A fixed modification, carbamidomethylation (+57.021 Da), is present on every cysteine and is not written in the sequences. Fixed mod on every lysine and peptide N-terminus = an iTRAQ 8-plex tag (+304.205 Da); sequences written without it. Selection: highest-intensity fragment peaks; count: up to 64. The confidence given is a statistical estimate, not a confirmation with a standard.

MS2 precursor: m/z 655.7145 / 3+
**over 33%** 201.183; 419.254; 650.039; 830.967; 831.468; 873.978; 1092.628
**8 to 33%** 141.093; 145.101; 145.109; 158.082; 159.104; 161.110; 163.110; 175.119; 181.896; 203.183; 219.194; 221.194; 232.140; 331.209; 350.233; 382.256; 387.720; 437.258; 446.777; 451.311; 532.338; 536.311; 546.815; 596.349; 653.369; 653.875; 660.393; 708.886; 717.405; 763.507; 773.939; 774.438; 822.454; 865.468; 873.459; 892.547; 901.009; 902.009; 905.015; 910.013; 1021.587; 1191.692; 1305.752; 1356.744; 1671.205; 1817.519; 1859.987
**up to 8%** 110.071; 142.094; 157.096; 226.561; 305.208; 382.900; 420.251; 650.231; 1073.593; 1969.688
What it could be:
  NLQNVAEEKVGR [almost certain, 99%]
Modified residues: only the fixed ones
Formula: C70[13C]14H145N25[15N]2O26
Monoisotopic mass: 1964.1264 Da
Mass error: -2.4 ppm
Share of listed intensity explained: 37%
Cleavages seen: 11 of 11
Precursor neutral mass: 1964.122 Da
Marked peaks: 650.039 = precursor-NH3^3, 1092.628 = y7, 419.254 = b1, 774.438 = b4, 532.338 = b2, 660.393 = b3, 717.405 = y10^2, 653.875 = y9^2 13C, 1191.692 = y8, 175.119 = y1, 773.939 = y11^2, 892.547 = y5, 546.815 = y7^2, 331.209 = y3, 1021.587 = y6, 382.256 = y4^2, 708.886 = y10-NH3^2, 232.140 = y2, 1305.752 = y9, 596.349 = y8^2, 446.777 = y5^2, 763.507 = y4, 653.369 = y9^2, 305.208 = whole tag, 1073.593 = b7, 420.251 = b1 13C

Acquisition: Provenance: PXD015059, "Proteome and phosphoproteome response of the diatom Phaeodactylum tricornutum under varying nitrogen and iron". Sample source (organism): Phaeodactylum tricornutum. Sample details: material: cells; fraction: fraction 4. Note that the instrument was LTQ Orbitrap Velos.